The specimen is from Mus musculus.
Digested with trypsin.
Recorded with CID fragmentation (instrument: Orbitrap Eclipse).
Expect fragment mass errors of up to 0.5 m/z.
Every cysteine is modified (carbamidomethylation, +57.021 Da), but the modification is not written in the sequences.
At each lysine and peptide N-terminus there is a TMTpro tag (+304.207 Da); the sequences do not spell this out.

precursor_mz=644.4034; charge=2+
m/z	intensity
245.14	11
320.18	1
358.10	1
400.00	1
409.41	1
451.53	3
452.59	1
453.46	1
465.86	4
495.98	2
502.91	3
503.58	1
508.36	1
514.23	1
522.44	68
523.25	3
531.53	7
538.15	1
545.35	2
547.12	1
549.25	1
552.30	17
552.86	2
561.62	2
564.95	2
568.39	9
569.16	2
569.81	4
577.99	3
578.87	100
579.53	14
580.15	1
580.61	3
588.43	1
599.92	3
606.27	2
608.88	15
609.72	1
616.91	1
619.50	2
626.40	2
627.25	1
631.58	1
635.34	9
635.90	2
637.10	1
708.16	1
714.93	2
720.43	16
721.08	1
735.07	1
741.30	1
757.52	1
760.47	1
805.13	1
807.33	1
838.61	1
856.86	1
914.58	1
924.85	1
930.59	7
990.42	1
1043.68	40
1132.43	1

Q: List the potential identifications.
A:
- QWTPLIIL (confidence 0.95)

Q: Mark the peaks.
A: 1043.68 b6, 720.43 b3, 245.14 y2, 568.39 y5, 635.34 precursor-H2O(2+), 930.59 b5